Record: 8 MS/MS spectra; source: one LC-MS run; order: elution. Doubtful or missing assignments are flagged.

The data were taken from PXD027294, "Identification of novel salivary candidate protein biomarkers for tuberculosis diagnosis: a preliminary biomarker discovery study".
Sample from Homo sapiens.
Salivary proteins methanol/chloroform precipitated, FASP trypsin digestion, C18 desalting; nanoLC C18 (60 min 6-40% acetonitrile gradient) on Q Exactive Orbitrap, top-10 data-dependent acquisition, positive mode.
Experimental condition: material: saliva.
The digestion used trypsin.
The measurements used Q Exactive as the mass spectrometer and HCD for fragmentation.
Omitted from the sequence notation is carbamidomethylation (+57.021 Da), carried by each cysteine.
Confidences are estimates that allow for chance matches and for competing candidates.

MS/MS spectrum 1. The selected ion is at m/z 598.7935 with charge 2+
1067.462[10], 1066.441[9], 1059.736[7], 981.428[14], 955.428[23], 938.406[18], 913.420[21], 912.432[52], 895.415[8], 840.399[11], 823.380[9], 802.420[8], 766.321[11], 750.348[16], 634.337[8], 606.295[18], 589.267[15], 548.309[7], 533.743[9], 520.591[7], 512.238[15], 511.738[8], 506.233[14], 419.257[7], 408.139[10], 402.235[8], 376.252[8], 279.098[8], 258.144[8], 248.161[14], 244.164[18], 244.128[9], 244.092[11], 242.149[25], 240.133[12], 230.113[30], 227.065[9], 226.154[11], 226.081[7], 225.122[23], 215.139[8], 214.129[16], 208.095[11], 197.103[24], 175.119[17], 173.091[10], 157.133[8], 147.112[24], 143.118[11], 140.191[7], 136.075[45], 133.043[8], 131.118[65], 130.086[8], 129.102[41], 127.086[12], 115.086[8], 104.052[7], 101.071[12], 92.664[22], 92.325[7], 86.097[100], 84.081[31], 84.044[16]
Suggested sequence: LQDYEEK(carb)TK, 0.85
Molecular formula: C51H81N13O20
Calculated monoisotopic mass: 1195.5721 Da
Intensity explained: 42%
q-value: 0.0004
Protein: Ezrin (EZR, P15311)
Protein positions: 351-359
Protein's organism: Homo sapiens
Ion assignments:
| m/z | ion |
|---|---|
| 84.04 | immonium E-H2O |
| 84.08 | immonium K-NH3 |
| 86.10 | immonium L/I |
| 101.07 | immonium Q |
| 129.10 | y1-H2O |
| 130.09 | y1-NH3 |
| 136.08 | immonium Y |
| 147.11 | y1 |
| 225.12 | b2-NH3 |
| 242.15 | b2 |
| 248.16 | y2 |
| 402.24 | y3-NH3 |
| 408.14 | internal DYE |
| 419.26 | y3 |
| 533.74 | y8-NH3 2+ |
| 548.31 | y4 |
| 823.38 | y6-NH3 |
| 840.40 | y6 |
| 938.41 | y7-NH3 |
| 955.43 | y7 |

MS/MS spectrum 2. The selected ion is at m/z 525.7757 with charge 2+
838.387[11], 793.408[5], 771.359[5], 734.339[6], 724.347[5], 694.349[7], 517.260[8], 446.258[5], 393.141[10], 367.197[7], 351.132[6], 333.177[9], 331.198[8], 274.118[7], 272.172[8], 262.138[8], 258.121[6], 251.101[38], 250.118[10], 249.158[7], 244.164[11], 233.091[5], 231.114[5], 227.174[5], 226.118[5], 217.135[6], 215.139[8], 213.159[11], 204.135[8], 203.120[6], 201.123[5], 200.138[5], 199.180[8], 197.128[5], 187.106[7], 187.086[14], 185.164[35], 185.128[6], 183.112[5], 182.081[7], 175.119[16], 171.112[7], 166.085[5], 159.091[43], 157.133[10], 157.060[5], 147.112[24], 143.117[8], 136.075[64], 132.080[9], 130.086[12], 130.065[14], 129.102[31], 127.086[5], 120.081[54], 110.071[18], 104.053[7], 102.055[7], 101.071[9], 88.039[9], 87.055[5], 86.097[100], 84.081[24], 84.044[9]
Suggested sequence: VLNDYLADK, 0.90
Molecular formula: C47H75N11O16
Calculated monoisotopic mass: 1049.5393 Da
Intensity explained: 44%
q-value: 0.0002
Protein: Elongation factor 1-beta (EEF1B2, P24534)
Protein positions: 14-22
Protein's organism: Homo sapiens
Ion assignments:
| m/z | ion |
|---|---|
| 84.08 | immonium K-NH3 |
| 86.10 | immonium L/I |
| 87.06 | immonium N |
| 88.04 | immonium D |
| 129.10 | y1-H2O |
| 130.09 | y1-NH3 |
| 136.08 | immonium Y |
| 147.11 | y1 |
| 185.16 | a2 |
| 213.16 | b2 |
| 262.14 | y2 |
| 333.18 | y3 |
| 393.14 | internal NDY |
| 446.26 | y4 |
| 517.26 | precursor-NH3 2+ |
| 724.35 | y6 |
| 838.39 | y7 |

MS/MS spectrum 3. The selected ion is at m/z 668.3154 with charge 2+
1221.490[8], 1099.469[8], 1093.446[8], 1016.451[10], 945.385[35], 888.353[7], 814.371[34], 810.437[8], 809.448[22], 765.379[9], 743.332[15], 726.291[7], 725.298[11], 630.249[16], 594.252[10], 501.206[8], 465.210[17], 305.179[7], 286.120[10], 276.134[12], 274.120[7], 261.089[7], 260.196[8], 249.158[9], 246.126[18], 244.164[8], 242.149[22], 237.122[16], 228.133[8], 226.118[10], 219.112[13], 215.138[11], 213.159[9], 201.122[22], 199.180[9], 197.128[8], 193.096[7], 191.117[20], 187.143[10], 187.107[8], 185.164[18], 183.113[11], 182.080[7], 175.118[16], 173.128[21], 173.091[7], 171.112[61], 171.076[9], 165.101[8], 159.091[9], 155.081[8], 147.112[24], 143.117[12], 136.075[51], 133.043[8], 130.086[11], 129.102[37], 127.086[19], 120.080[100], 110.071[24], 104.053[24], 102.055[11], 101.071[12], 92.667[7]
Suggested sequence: FSHEEIAMATVT, 0.75
Ion assignments:
| m/z | ion |
|---|---|
| 102.06 | y1-H2O |
| 104.05 | immonium M |
| 110.07 | immonium H |
| 120.08 | immonium F |
| 201.12 | y2-H2O |
| 274.12 | internal AMA |
| 501.21 | b4 |
| 630.25 | b5 |
| 743.33 | b6 |
| 814.37 | b7 |
| 1016.45 | b9 |
| 1099.47 | b10-H2O |

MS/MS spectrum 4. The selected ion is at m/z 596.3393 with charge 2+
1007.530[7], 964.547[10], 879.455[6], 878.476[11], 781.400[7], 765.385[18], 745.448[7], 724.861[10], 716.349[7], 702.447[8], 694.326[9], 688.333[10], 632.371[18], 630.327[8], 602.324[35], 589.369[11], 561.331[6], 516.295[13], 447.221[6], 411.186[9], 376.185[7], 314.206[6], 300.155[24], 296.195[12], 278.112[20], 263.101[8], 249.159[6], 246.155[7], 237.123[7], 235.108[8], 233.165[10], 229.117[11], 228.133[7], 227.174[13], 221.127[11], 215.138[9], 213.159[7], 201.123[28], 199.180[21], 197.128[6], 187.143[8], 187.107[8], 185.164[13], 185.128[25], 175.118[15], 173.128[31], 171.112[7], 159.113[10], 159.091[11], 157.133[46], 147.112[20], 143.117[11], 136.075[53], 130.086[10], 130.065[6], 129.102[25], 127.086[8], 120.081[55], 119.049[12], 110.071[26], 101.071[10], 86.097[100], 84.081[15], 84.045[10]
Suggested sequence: ALDFIASK(carb)GVK, 0.75; or LSILYPATTGR, 0.10
Ion assignments for the first candidate:
| m/z | ion |
|---|---|
| 84.08 | immonium K-NH3 |
| 86.10 | immonium L/I |
| 120.08 | immonium F |
| 129.10 | y1-H2O |
| 130.09 | y1-NH3 |
| 147.11 | y1 |
| 157.13 | a2 |
| 185.13 | b2 |
| 300.16 | b3 |
| 376.19 | internal LDF |
| 447.22 | b4 |
| 561.33 | y5 |
| 632.37 | y6 |
| 745.45 | y7 |

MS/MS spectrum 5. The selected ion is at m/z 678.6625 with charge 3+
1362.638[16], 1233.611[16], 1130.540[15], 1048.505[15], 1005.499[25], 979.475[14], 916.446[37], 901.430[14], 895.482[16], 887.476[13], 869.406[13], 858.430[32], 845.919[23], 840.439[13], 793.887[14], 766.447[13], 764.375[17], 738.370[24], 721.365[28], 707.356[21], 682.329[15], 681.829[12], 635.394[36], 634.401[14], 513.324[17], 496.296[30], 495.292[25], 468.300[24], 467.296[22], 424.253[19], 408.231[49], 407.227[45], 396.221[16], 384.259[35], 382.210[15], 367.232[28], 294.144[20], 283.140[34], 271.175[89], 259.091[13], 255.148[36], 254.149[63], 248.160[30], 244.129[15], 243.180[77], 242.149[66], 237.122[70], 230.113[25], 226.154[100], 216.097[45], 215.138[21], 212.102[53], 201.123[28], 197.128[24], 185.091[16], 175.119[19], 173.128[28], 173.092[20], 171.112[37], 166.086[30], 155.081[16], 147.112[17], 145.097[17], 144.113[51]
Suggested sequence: no reliable match

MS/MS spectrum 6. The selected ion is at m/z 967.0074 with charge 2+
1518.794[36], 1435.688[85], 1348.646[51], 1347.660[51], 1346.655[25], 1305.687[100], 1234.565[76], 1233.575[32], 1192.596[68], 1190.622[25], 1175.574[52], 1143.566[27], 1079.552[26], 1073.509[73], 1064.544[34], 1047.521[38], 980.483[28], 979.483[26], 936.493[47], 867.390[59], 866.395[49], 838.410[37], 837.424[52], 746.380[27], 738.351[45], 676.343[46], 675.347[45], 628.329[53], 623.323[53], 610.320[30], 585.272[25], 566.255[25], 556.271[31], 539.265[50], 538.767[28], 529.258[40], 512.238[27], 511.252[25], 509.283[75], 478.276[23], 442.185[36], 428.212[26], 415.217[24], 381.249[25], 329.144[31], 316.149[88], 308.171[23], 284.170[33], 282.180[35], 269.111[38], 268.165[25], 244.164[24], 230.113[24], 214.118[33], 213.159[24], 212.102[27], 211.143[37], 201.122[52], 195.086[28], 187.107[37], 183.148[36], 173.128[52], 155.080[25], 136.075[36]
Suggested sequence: SLDVNVIQQVVDNPQHK, 0.99
Molecular formula: C83H137N25O28
Calculated monoisotopic mass: 1932.0065 Da
Intensity explained: 45%
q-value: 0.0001
Protein: BPI fold-containing family A member 2 (BPIFA2, Q96DR5)
Protein positions: 226-242
Protein's organism: Homo sapiens
Ion assignments:
| m/z | ion |
|---|---|
| 173.13 | a2 |
| 201.12 | b2 |
| 212.10 | internal NP |
| 213.16 | internal VI |
| 214.12 | internal VN |
| 284.17 | y2 |
| 316.15 | b3 |
| 329.14 | internal DVN |
| 415.22 | b4 |
| 428.21 | internal DVNV |
| 509.28 | y4 |
| 511.25 | b5-H2O |
| 512.24 | b5-NH3 |
| 529.26 | b5 |
| 610.32 | b6-H2O |
| 623.32 | y5 |
| 628.33 | b6 |
| 738.35 | y6 |
| 837.42 | y7 |
| 936.49 | y8 |
| 1047.52 | y9-NH3 |
| 1064.54 | y9 |
| 1175.57 | y10-NH3 |
| 1192.60 | y10 |
| 1305.69 | y11 |
| 1518.79 | y13 |

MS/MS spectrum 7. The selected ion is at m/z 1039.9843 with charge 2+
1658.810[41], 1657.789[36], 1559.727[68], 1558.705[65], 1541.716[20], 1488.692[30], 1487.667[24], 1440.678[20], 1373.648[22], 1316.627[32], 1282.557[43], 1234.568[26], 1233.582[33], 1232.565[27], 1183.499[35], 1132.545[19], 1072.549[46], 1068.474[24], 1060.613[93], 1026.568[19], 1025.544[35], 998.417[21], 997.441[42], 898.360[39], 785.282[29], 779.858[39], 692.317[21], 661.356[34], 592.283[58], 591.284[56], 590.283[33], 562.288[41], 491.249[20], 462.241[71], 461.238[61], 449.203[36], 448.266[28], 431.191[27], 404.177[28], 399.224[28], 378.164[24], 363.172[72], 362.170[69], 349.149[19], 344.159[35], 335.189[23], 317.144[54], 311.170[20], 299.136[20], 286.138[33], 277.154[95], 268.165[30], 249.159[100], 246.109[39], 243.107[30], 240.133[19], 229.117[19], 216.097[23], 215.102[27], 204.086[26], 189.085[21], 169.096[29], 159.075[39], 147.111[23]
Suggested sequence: IYVDAVINHMCGNAVSAGTS, 0.99
Molecular formula: C87H139N25O30S2
Calculated monoisotopic mass: 2077.9561 Da
Intensity explained: 40%
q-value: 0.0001
Ion assignments:
| m/z | ion |
|---|---|
| 189.09 | y2-H2O |
| 216.10 | internal SAG |
| 243.11 | internal GNA |
| 246.11 | y3-H2O |
| 249.16 | a2 |
| 277.15 | b2 |
| 286.14 | internal VDA |
| 317.14 | y4-H2O |
| 378.16 | internal YVD |
| 399.22 | internal DAVI |
| 404.18 | y5-H2O |
| 449.20 | internal YVDA |
| 491.25 | b4 |
| 562.29 | b5 |
| 592.28 | y7 |
| 661.36 | b6 |
| 779.86 | b14 2+ |
| 1025.54 | b9 |
| 1316.63 | b11 |
| 1373.65 | b12 |
| 1487.67 | b13 |
| 1541.72 | b14-NH3 |
| 1558.71 | b14 |
| 1657.79 | b15 |

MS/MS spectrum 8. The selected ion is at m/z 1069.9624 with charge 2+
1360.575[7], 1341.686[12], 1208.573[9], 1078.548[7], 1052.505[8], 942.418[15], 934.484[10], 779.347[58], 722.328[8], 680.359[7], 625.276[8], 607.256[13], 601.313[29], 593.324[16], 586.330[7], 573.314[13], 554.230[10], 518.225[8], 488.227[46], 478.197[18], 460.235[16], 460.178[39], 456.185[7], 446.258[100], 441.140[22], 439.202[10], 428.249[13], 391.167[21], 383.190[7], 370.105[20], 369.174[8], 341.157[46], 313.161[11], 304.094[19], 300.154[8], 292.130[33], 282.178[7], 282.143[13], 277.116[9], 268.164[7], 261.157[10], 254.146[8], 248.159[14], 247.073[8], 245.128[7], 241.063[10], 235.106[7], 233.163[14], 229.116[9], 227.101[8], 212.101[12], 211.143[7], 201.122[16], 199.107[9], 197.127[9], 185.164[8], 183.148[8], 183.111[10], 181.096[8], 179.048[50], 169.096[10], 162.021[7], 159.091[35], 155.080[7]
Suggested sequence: DMGLTSSFESAAYPGWFLC, 0.99
Molecular formula: C97H135N21O30S2
Calculated monoisotopic mass: 2137.9125 Da
Intensity explained: 37%
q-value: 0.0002
Protein: Interleukin-36 receptor antagonist protein (IL36RN, Q9UBH0)
Protein positions: 104-122
Protein's organism: Homo sapiens
Ion assignments:
| m/z | ion |
|---|---|
| 159.09 | immonium W |
| 179.05 | y1 |
| 247.07 | b2 |
| 292.13 | y2 |
| 304.09 | b3 |
| 341.16 | internal PGW |
| 439.20 | y3 |
| 488.23 | internal PGWF |
| 518.23 | b5 |
| 601.31 | internal PGWFL |
| 625.28 | y4 |
| 779.35 | y6 |
| 942.42 | y7 |
| 1360.58 | b13 |